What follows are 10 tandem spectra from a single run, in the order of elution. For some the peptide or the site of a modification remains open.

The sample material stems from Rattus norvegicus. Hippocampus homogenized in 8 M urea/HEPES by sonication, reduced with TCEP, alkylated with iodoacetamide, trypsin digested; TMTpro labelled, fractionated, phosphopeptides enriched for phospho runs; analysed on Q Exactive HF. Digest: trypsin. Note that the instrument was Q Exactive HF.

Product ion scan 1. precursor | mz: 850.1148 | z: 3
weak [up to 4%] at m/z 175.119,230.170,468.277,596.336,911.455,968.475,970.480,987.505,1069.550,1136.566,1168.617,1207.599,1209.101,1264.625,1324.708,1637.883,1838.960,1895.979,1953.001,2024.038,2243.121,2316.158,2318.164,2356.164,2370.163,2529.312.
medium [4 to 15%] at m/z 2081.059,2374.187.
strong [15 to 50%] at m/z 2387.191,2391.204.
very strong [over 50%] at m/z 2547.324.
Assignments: y(1)+ +R 175.119, y(12)+ 987.505, y(20)+ 1637.883, y(23)+ +GGS 1838.960, y(24)+ +G 1895.979, y(25)+ +G 1953.001, y(26)+ +A 2024.038, y(27)+ +G 2081.059, b(1)+ +[TMTpro]-Y 468.277, b(3)+ +GA 596.336, b(8)+ 911.455, b(9)+ +G 968.475, b(11)+ +PA 1136.566, b(12)+ +A 1207.599, b(13)+ +G 1264.625, y(12)-NH3+ 970.480, y(13)-NH3+ 1069.550, y(14)-NH3+ 1168.617, y(16)-NH3+ 1324.708
Peptide call: [TMTpro]-YGAGGGGSGPAAGVVVGAAGGR[Methyl]GAGGSR
ID confidence: long shot

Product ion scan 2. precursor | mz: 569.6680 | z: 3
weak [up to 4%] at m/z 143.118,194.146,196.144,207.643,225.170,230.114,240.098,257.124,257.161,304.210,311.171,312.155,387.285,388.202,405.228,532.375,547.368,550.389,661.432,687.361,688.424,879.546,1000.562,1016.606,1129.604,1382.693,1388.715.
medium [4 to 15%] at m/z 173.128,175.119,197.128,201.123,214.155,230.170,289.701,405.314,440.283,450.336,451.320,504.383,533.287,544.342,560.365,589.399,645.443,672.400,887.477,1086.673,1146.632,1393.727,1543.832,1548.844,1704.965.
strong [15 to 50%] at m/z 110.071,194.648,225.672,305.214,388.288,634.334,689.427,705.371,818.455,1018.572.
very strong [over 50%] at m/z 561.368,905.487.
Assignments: y(1)+ +R 175.119, y(3)+ +MV 405.228, y(4)+ +Q 533.287, y(5)+ +T 634.334, y(6)+ +A 705.371, y(7)+ +L 818.455, y(8)+ +S 905.487, y(9)+ +I 1018.572, y(10)+ +Q 1146.632, b(2)+ +K[TMTpro]Q 561.368, b(3)+ +Q 689.427, y(2)-NH3+ 257.161, y(3)-NH3+ 388.202, y(6)-H2O+ 687.361, y(8)-H2O+ 887.477, y(9)-H2O+ 1000.562, y(10)-NH3+ 1129.604, b(2)-NH3+ 544.342, b(3)-NH3+ 672.400, a(1)+ 405.314, a(3)+ 661.432, int IS-CO 173.128, int IS 201.123, int TQ 230.114, int QQ 257.124, whole tag 305.214
Peptide call: K[TMTpro]QQISLATQMVR
ID confidence: very likely
Other possibilities: [TMTpro]-KQQISLATQMVR [long shot]
These differ only in where the modification sits.

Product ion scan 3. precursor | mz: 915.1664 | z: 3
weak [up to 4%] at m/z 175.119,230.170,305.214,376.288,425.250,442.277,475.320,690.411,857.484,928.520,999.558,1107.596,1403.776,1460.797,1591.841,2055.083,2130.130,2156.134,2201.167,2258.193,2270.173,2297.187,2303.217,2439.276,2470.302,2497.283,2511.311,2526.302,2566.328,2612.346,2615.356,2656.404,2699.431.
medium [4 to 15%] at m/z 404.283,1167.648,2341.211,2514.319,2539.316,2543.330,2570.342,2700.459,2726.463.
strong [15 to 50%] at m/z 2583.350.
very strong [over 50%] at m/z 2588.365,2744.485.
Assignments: none made
Peptide call: no confident match

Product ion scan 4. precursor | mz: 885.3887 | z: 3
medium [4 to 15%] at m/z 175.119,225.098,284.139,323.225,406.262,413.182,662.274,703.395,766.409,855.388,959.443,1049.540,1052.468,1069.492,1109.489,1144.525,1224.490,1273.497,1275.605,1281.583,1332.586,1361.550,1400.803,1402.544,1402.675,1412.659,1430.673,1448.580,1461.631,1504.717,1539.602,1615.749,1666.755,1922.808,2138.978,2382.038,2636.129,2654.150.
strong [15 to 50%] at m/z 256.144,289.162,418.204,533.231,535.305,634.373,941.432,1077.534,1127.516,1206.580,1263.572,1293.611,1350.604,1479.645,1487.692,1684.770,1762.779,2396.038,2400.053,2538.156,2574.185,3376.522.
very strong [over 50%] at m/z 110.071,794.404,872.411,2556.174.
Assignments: y(1)+ +R 175.119, y(2)+ +N 289.162, y(3)+ +E 418.204, y(4)+ +D 533.231, y(5)+ +E 662.274, y(7)+ +PL 872.411, y(10)+ +GQS[Phospho] 1224.490, y(11)+ +H 1361.550, y(12)+ +S 1448.580, b(1)+ +[TMTpro]-T 406.262, b(2)+ +E 535.305, b(3)+ +V 634.373, b(4)+ +C[Carbamidomethyl] 794.404, b(6)+ +PW 1077.534, b(7)+ +E 1206.580, b(8)+ +S 1293.611, b(9)+ +H 1430.673, b(10)+ +G 1487.692, b(11)+ +Q 1615.749, y(7)-NH3+ 855.388, y(8)-H3PO4+ 941.432, y(9)-H3PO4+ 1069.492, y(11)-H3PO4+ 1263.572, y(12)-H3PO4+ 1350.604, y(13)-H3PO4+ 1479.645, y(15)-H3PO4+ 1762.779, y(16)-H3PO4+ 1922.808, b(8)-H2O+ 1275.605, b(9)-H2O+ 1412.659, b(12)-H3PO4+ 1684.770, b(15)-H2O++ 1052.468, b(16)-H3PO4+ 2138.978, a(4)+ 766.409, a(6)+ 1049.540, a(9)+ 1402.675, p+ 2654.150, int SH 225.098, int PW-CO 256.144, int PW 284.139, int PWE 413.182, immonium H 110.071
Peptide call: [TMTpro]-TEVC[Carbamidomethyl]PWESHGQS[Phospho]PLEDENR
ID confidence: near certain

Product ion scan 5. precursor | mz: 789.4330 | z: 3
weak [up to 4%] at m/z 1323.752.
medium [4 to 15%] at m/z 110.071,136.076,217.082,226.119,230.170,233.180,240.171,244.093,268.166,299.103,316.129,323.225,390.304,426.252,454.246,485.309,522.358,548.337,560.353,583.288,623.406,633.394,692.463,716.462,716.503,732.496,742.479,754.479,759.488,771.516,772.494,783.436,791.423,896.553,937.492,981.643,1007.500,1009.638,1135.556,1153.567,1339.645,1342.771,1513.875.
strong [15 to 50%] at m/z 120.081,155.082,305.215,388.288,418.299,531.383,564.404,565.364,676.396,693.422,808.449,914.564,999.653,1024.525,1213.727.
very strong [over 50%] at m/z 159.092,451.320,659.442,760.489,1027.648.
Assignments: y(1)+ +K[TMTpro] 451.320, y(2)+ +N 565.364, y(3)+ +Q 693.422, y(4)+ +N[Deamidated] 808.449, y(5)+ +E 937.492, y(6)+ +S 1024.525, y(7)+ +E 1153.567, y(8)+ +W 1339.645, b(1)+ +[TMTpro]-I 418.299, b(2)+ +I 531.383, b(3)+ +Q 659.442, b(4)+ +T 760.489, b(6)+ +PG 914.564, b(7)+ +L 1027.648, b(8)+ +W 1213.727, b(9)+ +E 1342.771, y(2)-NH3+ 548.337, y(3)-NH3+ 676.396, y(4)-NH3+ 791.423, y(6)-NH3+ 1007.500, y(7)-H2O+ 1135.556, b(4)-H2O+ 742.479, b(6)-H2O+ 896.553, b(7)-H2O+ 1009.638, a(1)+ 390.304, a(4)+ 732.496, a(7)+ 999.653, p-H2O+++ 783.436, int PG 155.082, int ES 217.082, int N[Deamidated]Q 244.093, int PGL 268.166, int WE 316.129, int PGLW 454.246, int PGLWE 583.288, immonium W 159.092, whole tag 305.215
Peptide call: [TMTpro]-IIQTPGLWESEN[Deamidated]QNK[TMTpro]
ID confidence: near certain

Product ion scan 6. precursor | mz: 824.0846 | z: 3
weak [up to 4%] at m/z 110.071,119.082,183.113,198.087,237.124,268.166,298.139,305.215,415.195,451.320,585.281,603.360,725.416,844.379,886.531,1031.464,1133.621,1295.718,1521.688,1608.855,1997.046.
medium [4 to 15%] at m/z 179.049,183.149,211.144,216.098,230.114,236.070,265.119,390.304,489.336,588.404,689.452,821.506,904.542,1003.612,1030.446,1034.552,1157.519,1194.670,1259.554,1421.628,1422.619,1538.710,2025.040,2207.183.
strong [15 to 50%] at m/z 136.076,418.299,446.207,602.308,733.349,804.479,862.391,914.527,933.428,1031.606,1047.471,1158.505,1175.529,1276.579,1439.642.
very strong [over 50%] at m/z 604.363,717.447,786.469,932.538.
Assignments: y(1)+ +C[Carbamidomethyl] 179.049, y(2)+ +G 236.070, y(4)+ +PL 446.207, y(5)+ +R 602.308, y(6)+ +M 733.349, y(7)+ +E 862.391, y(8)+ +A 933.428, y(9)+ +N 1047.471, y(10)+ +Q 1175.529, y(11)+ +T 1276.579, y(12)+ +Y 1439.642, y(13)+ +V 1538.710, b(1)+ +[TMTpro]-I 418.299, b(2)+ +A 489.336, b(3)+ +D 604.363, b(4)+ +I 717.447, b(5)+ +S 804.479, b(6)+ +Q 932.538, b(7)+ +V 1031.606, b(8)+ +Y 1194.670, b(9)+ +T 1295.718, b(12)+ +QNA 1608.855, b(15)+ +EMR 2025.040, y(5)-NH3+ 585.281, y(7)-H2O+ 844.379, y(9)-NH3+ 1030.446, y(10)-H2O+ 1157.519, y(10)-NH3+ 1158.505, y(11)-NH3+ 1259.554, y(12)-H2O+ 1421.628, y(12)-NH3+ 1422.619, y(13)-NH3+ 1521.688, b(5)-H2O+ 786.469, b(6)-H2O+ 914.527, a(1)+ 390.304, a(4)+ 689.452, a(6)+ 904.542, a(7)+ 1003.612, a(15)+ 1997.046, int PL-CO 183.149, int SQ-H2O 198.087, int PL 211.144, int SQ 216.098, int TQ 230.114, int YT-CO 237.124, int YT 265.119, int PLG 268.166, int TQNA 415.195, immonium Y 136.076, whole tag 305.215
Peptide call: [TMTpro]-IADISQVYTQNAEMRPLGC[Carbamidomethyl]
ID confidence: near certain

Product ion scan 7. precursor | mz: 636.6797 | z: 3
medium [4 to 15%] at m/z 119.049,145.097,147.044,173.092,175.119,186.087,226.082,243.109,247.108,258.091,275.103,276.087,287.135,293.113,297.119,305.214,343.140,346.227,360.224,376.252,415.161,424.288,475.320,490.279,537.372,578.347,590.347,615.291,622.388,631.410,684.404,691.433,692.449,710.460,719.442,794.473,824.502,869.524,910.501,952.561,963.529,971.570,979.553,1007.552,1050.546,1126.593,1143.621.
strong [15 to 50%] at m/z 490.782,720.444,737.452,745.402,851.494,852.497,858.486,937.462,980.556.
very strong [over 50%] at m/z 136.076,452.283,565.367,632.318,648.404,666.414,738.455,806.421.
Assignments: y(1)+ +R 175.119, y(5)+ 632.318, y(6)+ +L 745.402, y(7)+ +I 858.486, y(8)+ +I 971.570, b(1)+ +[TMTpro]-A 376.252, b(2)+ +V 475.320, b(3)+ +D 590.347, b(5)+ +TD 806.421, b(6)+ +M 937.462, b(7)+ +I 1050.546, y(5)-NH3+ 615.291, whole tag 305.214
Peptide call: [TMTpro]-AVDTDMIILPC[Carbamidomethyl]LSR
ID confidence: near certain

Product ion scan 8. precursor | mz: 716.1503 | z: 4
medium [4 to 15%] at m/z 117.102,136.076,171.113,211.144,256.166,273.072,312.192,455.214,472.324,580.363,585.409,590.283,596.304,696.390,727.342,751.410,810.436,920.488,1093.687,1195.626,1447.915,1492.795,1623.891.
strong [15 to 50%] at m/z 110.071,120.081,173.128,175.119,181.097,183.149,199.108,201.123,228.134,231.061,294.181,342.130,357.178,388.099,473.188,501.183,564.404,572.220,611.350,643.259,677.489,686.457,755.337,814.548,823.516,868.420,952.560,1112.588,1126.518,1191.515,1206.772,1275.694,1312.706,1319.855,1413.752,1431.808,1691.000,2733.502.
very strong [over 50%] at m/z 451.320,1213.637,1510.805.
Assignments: y(1)+ +R 175.119, y(4)+ +AIL 472.324, y(5)+ +I 585.409, y(6)+ +T 686.457, y(7)+ +H 823.516, y(8)+ +E 952.560, y(9)+ +C[Carbamidomethyl] 1112.588, y(10)+ +T 1213.637, y(11)+ +V 1312.706, y(12)+ +T 1413.752, y(13)+ +P 1510.805, y(14)+ +L 1623.891, b(2)+ +VQ 228.134, b(3)+ +E 357.178, b(22)++ 1195.626, y(13)-H2O+ 1492.795, b(8)-H2O+ 810.436, b(14)-NH3+ 1431.808, int PLT-H2O 294.181, int PLT 312.192, immonium H 110.071
Peptide call: VQELSLSAPLTVLPTVTC[Carbamidomethyl]EHTIAILR
ID confidence: near certain

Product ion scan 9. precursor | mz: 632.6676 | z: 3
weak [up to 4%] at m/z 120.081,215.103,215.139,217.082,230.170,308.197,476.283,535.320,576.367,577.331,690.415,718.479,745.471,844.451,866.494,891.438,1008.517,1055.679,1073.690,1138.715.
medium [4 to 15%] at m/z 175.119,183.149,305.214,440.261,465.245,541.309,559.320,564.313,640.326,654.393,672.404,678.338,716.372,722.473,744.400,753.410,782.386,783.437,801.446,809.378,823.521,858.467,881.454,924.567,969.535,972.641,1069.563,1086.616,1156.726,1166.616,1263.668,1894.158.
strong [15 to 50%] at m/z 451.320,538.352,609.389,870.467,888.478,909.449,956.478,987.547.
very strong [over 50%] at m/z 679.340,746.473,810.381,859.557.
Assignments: none made
Peptide call: none found

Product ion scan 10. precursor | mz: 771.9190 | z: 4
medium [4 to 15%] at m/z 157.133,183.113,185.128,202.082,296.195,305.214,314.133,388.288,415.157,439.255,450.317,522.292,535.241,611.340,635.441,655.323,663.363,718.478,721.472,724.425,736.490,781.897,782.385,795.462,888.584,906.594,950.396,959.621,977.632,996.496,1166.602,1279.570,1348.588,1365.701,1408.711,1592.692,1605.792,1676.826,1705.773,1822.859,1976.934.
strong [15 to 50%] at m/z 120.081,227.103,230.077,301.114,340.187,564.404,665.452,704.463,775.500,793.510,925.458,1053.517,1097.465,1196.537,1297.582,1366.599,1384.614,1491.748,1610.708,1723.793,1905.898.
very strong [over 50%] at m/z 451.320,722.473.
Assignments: y(1)+ +K[TMTpro] 451.320, y(2)+ +L 564.404, y(3)+ +T 665.452, y(4)+ +G 722.473, y(5)+ +A 793.510, y(6)+ +I 906.594, y(7)+ +A 977.632, b(2)+ +ND 230.077, b(3)+ +A 301.114, b(4)+ +N 415.157, b(9)+ 950.396, b(10)+ +F 1097.465, b(11)+ +V 1196.537, b(12)+ +T 1297.582, b(13)+ +S 1384.614, b(15)+ +PE 1610.708, b(16)+ +I 1723.793, b(17)+ +V 1822.859, y(4)-H2O+ 704.463, y(5)-H2O+ 775.500, y(6)-H2O+ 888.584, y(7)-H2O+ 959.621, b(12)-H2O+ 1279.570, b(13)-H2O+ 1366.599, b(15)-H2O+ 1592.692, b(16)-H2O+ 1705.773, b(18)-H2O+ 1905.898, b(19)-H2O+ 1976.934, a(2)+ 202.082, int AL-CO 157.133, int AL 185.128, int PE 227.103, int SPE 314.133, int PEI 340.187, int PEIV 439.255, int PEIVTA 611.340, immonium F 120.081, whole tag 305.214
Peptide call: NDANPETHAFVTSPEIVTALAIAGTLK[TMTpro]
ID confidence: near certain